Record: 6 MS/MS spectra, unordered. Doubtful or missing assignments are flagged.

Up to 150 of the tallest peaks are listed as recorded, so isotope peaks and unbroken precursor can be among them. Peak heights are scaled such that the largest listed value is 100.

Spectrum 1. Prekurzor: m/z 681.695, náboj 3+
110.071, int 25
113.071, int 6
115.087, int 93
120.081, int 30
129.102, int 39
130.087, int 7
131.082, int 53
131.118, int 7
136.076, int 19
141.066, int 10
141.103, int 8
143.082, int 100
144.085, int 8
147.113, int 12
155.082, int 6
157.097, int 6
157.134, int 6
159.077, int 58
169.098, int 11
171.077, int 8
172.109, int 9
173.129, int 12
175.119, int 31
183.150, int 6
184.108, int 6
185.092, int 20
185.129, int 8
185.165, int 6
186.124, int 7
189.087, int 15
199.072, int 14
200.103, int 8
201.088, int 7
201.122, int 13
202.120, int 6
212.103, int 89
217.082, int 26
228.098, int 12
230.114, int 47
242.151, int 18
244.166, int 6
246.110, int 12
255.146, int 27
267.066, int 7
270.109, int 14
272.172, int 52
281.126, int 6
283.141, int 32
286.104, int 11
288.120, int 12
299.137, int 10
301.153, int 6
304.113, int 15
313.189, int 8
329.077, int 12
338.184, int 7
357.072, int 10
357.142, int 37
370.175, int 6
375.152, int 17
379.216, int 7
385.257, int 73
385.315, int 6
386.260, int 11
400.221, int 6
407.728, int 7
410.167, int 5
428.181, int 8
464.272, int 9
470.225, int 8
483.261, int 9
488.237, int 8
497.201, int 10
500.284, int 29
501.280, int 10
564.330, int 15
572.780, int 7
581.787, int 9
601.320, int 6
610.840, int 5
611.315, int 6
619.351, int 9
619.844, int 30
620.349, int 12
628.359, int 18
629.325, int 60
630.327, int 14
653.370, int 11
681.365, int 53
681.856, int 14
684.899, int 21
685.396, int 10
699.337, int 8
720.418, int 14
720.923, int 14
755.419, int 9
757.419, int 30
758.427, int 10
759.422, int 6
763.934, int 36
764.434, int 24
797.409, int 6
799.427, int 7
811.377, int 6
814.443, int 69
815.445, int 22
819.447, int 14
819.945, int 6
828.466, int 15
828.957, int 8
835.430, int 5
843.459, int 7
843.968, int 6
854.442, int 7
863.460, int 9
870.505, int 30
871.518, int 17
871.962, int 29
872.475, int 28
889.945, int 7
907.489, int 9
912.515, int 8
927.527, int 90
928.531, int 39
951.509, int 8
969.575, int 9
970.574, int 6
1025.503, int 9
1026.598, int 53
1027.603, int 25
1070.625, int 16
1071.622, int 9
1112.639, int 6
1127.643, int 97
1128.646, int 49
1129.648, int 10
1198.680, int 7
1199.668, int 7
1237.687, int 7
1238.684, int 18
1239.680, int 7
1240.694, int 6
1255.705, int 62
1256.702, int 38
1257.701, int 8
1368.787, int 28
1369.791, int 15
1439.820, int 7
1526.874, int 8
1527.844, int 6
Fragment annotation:
| m/z | ion |
|---|---|
| 143.08 | b2 |
| 1127.64 | y9 |
| 115.09 | a2 |
| 927.53 | y7 |
| 212.10 | b3-H2O |
| 385.26 | y3 |
| 814.44 | y6 |
| 1255.71 | y10 |
| 629.33 | y5 |
| 159.08 | AS internal |
| 1026.60 | y8 |
| 131.08 | AS-CO internal |
| 272.17 | y2 |
| 1128.65 | y9 iso1 |
| 230.11 | b3 |
| 928.53 | y7 iso1 |
| 1256.70 | y10 iso1 |
| 763.93 | y13++ |
| 283.14 | b4-H2O |
| 175.12 | y1 |
| 619.84 | y10-NH3++ |
| 500.28 | y4 |
| 871.96 | y15++ |
| 1368.79 | y11 |
| 255.15 | y2-NH3 |
| 217.08 | SE internal |
| 1027.60 | y8 iso1 |
| 764.43 | y13++ iso1 |
| 815.45 | y6 iso1 |
| 684.90 | y11++ |
| 628.36 | y10++ |
| 242.15 | LQ internal |
| 1238.68 | y10-NH3 |
| 375.15 | SASE internal |
| 564.33 | y9++ |
| 189.09 | SE-CO internal |
| 1369.79 | y11 iso1 |
| 304.11 | SES internal |
| 630.33 | y5 iso1 |
| 720.42 | y12++ |
| 819.45 | y14-H2O++ |
| 720.92 | y12++ iso1 |
| 270.11 | ASE-H2O internal |
| 199.07 | SE-H2O internal |
| 201.12 | TV internal |
| 246.11 | SAS internal |
| 288.12 | ASE internal |
| 228.10 | SAS-H2O internal |
| 620.35 | y10-NH3++ iso1 |
| 173.13 | TV-CO internal |
| 286.10 | SES-H2O internal |
| 386.26 | y3 iso1 |
| 141.07 | AS-H2O internal |
| 685.40 | y11++ iso1 |
| 1129.65 | y9 iso2 |
| 483.26 | y4-NH3 |
| 863.46 | y15-NH3++ |
| 464.27 | y7++ |
| 619.35 | y10-H2O++ |
| 755.42 | y13-NH3++ |
| 907.49 | y16++ |
| 1526.87 | y13 |
| 185.13 | AL internal |
| 144.09 | b2 iso1 |
| 313.19 | ALQ internal |
| 1257.70 | y10 iso2 |
| 1237.69 | y10-H2O |
| 1239.68 | y10-NH3 iso1 |
| 1439.82 | y12 |
| 407.73 | y6++ |
| 819.95 | y14-H2O++ iso1 |
| 202.12 | a3 |
| 1240.69 | y10-NH3 iso2 |
| 400.22 | SALQ internal |
| 370.18 | b5-H2O |
| 611.32 | y5-H2O |
| 301.15 | b4 |
| 157.13 | AL-CO internal |
| 797.41 | y6-NH3 |
Top hit: AASASESALQTVIK[Carbamidomethyl]EDLPR, probability 75%
Precursor neutral mass: 2042.063 Da

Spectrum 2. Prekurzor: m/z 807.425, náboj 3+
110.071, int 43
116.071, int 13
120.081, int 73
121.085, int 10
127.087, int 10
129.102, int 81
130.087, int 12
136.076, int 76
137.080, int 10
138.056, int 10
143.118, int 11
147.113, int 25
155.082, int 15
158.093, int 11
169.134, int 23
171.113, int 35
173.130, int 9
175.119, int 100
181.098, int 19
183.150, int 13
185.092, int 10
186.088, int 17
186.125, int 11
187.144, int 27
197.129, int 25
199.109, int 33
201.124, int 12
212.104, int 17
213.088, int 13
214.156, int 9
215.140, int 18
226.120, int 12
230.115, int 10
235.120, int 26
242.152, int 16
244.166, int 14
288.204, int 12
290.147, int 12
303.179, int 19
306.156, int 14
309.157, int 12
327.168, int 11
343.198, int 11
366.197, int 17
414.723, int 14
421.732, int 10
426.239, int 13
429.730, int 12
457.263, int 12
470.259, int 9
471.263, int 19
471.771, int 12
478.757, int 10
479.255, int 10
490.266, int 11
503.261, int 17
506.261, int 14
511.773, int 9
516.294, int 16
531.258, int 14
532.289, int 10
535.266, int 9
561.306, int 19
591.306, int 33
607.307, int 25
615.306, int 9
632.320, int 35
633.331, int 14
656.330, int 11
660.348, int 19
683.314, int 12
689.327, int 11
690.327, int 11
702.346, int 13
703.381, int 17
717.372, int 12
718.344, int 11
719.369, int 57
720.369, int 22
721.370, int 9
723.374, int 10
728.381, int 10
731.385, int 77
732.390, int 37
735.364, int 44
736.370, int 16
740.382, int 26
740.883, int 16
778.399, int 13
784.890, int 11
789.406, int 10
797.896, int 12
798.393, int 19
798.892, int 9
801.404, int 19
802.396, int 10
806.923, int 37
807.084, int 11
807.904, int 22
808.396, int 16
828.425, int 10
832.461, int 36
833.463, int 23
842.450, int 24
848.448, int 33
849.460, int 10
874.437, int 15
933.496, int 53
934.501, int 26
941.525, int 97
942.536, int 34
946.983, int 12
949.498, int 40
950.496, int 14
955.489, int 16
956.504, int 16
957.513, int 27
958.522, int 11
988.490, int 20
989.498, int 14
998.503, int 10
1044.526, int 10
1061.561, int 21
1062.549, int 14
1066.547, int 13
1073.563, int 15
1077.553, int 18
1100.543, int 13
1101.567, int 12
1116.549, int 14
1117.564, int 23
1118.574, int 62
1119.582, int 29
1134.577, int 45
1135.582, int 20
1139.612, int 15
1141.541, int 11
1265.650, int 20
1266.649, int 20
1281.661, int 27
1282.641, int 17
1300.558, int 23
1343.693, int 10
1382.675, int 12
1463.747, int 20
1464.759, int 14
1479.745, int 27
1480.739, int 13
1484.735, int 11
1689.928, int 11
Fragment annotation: nothing assigned
Top hit: unidentified
Precursor neutral mass: 2419.253 Da

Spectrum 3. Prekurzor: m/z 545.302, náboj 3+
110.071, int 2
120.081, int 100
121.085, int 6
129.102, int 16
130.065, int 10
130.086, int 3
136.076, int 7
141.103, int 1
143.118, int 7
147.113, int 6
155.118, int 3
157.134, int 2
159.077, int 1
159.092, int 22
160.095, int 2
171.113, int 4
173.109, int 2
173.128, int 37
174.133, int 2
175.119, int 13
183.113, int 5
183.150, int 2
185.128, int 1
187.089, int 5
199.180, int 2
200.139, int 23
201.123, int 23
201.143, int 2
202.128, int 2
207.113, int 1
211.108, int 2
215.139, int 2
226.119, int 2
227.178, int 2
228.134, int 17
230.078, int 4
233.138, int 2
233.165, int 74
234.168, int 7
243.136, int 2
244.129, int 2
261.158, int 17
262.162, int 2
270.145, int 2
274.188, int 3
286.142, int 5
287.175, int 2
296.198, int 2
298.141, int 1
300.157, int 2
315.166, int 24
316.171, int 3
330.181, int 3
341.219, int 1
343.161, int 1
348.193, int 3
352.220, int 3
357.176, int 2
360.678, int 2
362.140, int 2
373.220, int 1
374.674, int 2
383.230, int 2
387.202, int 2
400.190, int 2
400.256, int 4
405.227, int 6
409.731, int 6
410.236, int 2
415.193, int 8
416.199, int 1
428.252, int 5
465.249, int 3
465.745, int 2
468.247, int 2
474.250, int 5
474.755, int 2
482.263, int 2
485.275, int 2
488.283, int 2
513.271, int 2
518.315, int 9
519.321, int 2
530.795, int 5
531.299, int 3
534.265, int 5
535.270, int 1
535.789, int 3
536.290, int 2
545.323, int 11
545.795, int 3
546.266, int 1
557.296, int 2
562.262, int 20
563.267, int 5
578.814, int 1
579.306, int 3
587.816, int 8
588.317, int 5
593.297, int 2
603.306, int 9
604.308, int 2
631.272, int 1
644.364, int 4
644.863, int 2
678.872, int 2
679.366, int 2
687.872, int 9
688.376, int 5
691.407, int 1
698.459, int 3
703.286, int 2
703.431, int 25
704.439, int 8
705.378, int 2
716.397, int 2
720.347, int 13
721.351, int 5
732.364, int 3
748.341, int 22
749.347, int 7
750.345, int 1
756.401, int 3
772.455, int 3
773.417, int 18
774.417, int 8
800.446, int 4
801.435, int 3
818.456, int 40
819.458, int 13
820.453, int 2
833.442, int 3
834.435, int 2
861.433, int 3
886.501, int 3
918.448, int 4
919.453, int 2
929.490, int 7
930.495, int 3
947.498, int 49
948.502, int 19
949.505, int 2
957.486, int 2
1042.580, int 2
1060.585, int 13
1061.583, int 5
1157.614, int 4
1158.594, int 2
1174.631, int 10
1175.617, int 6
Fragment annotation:
| m/z | ion |
|---|---|
| 120.08 | immonium F |
| 233.17 | a2 |
| 818.46 | y7 |
| 703.43 | y6 |
| 261.16 | b2 |
| 129.10 | y1-H2O |
| 819.46 | y7 iso1 |
| 1174.63 | y11 |
| 130.07 | y2-NH3++ |
| 704.44 | y6 iso1 |
| 587.82 | y11++ |
| 234.17 | a2 iso1 |
| 121.09 | immonium F iso1 |
| 147.11 | y1 |
| 409.73 | y7++ |
| 588.32 | y11++ iso1 |
| 1157.61 | b11 |
| 800.45 | y7-H2O |
| 801.44 | y7-NH3 |
| 579.31 | b11++ |
| 130.09 | y1-NH3 |
| 352.22 | y6++ |
| 679.37 | b13++ |
| 410.24 | y7++ iso1 |
| 357.18 | DGAI internal |
| 1042.58 | y10-NH3 |
| 262.16 | b2 iso1 |
| 578.81 | y11-H2O++ |
Top hit: FLTPDGAIDKVLSEK via the M+1 peak, probability 99%
Species: Homo sapiens
Precursor neutral mass: 1632.884 Da (M+1 peak)

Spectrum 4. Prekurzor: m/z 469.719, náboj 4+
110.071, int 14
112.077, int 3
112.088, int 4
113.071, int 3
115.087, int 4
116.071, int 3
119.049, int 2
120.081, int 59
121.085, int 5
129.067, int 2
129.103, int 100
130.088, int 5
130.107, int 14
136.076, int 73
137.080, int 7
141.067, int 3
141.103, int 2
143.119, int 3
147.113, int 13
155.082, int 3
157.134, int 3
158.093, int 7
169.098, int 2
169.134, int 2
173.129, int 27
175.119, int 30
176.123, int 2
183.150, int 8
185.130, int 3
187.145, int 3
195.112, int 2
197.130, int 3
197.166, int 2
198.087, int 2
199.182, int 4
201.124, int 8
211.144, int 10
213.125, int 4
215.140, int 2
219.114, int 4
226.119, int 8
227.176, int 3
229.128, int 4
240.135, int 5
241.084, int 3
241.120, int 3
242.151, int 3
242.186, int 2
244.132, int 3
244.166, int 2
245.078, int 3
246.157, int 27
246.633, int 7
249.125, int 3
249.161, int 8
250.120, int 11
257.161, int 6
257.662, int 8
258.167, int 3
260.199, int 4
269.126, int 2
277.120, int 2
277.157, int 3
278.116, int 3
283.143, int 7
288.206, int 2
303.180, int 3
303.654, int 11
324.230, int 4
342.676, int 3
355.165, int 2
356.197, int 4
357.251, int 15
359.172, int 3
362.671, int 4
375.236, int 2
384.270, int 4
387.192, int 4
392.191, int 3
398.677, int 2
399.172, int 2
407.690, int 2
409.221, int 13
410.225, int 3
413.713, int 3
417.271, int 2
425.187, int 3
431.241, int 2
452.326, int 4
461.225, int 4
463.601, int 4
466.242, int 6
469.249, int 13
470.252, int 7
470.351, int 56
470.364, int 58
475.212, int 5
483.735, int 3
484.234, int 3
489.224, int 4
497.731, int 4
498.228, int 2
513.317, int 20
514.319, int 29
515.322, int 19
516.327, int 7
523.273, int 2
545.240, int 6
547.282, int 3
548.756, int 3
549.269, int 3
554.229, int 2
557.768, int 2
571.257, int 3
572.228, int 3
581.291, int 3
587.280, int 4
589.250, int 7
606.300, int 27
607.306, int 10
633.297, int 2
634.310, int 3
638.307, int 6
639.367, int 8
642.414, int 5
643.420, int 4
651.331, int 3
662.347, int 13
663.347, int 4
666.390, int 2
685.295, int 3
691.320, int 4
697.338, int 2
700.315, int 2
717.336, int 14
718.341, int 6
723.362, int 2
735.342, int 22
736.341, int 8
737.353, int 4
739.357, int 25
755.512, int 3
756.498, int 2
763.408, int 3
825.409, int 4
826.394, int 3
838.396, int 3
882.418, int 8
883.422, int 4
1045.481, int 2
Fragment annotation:
| m/z | ion |
|---|---|
| 136.08 | immonium Y |
| 120.08 | immonium F |
| 175.12 | y1 |
| 606.30 | y6 |
| 246.16 | y2 |
| 735.34 | y7 |
| 717.34 | b6 |
| 409.22 | y3 |
| 303.65 | y6++ |
| 607.31 | y6 iso1 |
| 736.34 | y7 iso1 |
| 882.42 | y8 |
| 158.09 | y1-NH3 |
| 137.08 | immonium Y iso1 |
| 589.25 | b5 |
| 718.34 | b6 iso1 |
| 466.24 | y4 |
| 240.14 | b2-H2O |
| 121.09 | immonium F iso1 |
| 497.73 | b8++ |
| 883.42 | y8 iso1 |
| 112.09 | immonium R-NH3 |
| 387.19 | b3 |
| 489.22 | b8-NH3++ |
| 229.13 | y2-NH3 |
| 241.12 | b2-NH3 |
| 549.27 | y5 |
| 359.17 | b6++ |
| 572.23 | b5-NH3 |
| 392.19 | y3-NH3 |
| 410.23 | y3 iso1 |
| 571.26 | b9++ |
| 1045.48 | y9 |
| 198.09 | GT[Dehydrated]G internal |
| 554.23 | NYFE internal |
| 176.12 | y1 iso1 |
| 700.32 | b6-NH3 |
| 407.69 | b7-NH3++ |
Top hit: KEESDKNYFEGT[Dehydrated]GYAR, probability 90%
Species: Homo sapiens
Precursor neutral mass: 1874.847 Da

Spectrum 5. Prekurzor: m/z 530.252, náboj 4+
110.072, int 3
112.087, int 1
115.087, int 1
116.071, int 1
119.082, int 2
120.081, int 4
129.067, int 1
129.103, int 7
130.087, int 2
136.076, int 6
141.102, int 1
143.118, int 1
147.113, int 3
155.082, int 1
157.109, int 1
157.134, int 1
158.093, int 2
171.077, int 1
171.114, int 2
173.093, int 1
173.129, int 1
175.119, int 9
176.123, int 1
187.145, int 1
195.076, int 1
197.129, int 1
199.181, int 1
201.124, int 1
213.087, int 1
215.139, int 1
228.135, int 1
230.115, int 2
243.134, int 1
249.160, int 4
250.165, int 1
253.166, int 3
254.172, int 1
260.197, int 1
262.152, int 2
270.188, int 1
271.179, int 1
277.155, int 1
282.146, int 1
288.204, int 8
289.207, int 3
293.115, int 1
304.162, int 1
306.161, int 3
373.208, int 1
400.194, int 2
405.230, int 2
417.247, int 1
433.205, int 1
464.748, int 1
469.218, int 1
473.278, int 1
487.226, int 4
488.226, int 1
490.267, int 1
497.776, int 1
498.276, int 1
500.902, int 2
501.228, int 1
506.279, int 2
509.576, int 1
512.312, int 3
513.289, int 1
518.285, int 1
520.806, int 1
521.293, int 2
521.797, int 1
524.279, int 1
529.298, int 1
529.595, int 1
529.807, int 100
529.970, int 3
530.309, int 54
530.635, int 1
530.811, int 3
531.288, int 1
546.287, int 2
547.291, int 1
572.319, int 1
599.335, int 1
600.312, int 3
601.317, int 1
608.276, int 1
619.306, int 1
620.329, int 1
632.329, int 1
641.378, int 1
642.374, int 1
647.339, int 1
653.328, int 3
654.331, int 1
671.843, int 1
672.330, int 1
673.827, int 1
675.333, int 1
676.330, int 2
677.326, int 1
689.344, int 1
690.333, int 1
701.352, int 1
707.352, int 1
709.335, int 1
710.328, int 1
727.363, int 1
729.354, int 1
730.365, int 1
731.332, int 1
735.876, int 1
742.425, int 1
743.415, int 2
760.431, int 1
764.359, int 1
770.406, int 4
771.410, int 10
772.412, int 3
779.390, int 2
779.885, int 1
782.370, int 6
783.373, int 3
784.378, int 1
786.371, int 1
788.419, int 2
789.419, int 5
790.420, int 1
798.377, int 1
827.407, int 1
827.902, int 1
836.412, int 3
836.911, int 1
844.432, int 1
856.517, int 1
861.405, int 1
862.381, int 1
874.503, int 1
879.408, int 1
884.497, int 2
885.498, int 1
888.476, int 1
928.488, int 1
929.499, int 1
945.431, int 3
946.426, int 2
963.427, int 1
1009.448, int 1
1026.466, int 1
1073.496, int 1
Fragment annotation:
| m/z | ion |
|---|---|
| 175.12 | y1 |
| 120.08 | immonium F |
| 487.23 | b4 |
| 600.31 | b5 |
| 306.16 | y2 |
| 405.23 | y3 |
| 400.19 | b3 |
| 158.09 | y1-NH3 |
| 506.28 | y4 |
| 729.35 | b6 |
| 112.09 | immonium R-NH3 |
| 572.32 | a5 |
| 862.38 | y8-NH3 |
| 620.33 | y5 |
| 879.41 | y8 |
| 1009.45 | y9-NH3 |
| 488.23 | b4 iso1 |
| 601.32 | b5 iso1 |
| 469.22 | b4-H2O |
| 1026.47 | y9 |
| 176.12 | y1 iso1 |
| 963.43 | b8 |
| 707.35 | y6 |
| 1073.50 | b9-H2O |
| 690.33 | y6-NH3 |
| 798.38 | b7-H2O |
| 157.11 | y1-H2O |
| 861.41 | y8-H2O |
| 689.34 | y6-H2O |
Top hit: RQDSLESM[Oxidation]KFGDSNTVMR via the M+1 peak, probability 99%
Species: Homo sapiens
Precursor neutral mass: 2116.979 Da (M+1 peak)

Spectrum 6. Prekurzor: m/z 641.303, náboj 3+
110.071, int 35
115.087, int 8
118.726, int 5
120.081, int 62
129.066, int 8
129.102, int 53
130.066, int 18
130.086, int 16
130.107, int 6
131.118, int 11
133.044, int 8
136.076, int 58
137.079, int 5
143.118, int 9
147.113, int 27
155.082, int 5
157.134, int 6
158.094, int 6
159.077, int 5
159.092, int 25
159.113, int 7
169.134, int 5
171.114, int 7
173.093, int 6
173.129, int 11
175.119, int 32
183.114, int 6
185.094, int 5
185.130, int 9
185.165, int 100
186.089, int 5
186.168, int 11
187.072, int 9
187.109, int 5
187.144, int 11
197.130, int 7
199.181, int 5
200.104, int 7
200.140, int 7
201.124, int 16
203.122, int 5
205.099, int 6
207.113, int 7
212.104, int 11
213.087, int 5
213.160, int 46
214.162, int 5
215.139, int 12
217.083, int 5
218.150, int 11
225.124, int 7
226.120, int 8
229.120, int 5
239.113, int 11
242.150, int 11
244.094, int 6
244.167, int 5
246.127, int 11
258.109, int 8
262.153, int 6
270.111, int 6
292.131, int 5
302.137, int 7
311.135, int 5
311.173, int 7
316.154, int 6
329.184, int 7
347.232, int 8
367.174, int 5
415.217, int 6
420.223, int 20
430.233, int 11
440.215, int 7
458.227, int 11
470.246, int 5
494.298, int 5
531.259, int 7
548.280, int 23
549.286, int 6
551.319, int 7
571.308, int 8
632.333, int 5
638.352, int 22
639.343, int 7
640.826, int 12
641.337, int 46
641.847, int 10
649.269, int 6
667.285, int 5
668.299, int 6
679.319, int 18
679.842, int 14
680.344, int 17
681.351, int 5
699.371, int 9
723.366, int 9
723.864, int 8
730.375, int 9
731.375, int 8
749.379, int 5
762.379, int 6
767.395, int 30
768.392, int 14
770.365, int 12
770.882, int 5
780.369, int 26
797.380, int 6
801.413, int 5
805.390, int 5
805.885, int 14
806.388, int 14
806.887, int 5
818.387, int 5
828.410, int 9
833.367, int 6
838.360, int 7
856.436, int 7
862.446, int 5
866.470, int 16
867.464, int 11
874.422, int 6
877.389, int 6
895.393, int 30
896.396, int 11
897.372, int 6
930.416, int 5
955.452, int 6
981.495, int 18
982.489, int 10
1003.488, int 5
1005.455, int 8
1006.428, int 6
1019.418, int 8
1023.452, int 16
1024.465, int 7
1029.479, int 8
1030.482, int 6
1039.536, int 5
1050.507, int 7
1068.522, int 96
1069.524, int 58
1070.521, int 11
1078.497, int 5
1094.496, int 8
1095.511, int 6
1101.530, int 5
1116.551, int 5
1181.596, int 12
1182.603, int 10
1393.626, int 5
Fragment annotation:
| m/z | ion |
|---|---|
| 175.12 | y1 |
| 895.39 | y8 |
| 780.37 | y7 |
| 548.28 | y5 |
| 420.22 | y4 |
| 679.32 | y6 |
| 1023.45 | y9 |
| 430.23 | a5 |
| 458.23 | b5 |
| 896.40 | y8 iso1 |
| 699.37 | b7 |
| 828.41 | b8 |
| 187.07 | b2 |
| 1005.46 | y9-H2O |
| 571.31 | b6 |
| 1094.50 | y10 |
| 440.22 | b5-H2O |
| 531.26 | y5-NH3 |
| 549.29 | y5 iso1 |
| 877.39 | y8-H2O |
| 1006.43 | y9-NH3 |
| 158.09 | y1-NH3 |
| 270.11 | b3-H2O |
| 262.15 | y2 |
| 159.08 | a2 |
| 667.29 | y12-H2O++ |
Top hit: Q[Deamidated]GTVALQEAQDTMQGTSR, probability 98%
Species: Homo sapiens
Precursor neutral mass: 1920.887 Da

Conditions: This one is from Homo sapiens. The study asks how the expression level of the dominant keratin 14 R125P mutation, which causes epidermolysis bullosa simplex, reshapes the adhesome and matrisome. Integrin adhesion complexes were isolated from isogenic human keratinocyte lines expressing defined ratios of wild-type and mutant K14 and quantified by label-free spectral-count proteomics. The digestion used trypsin. The data come from Q Exactive HF.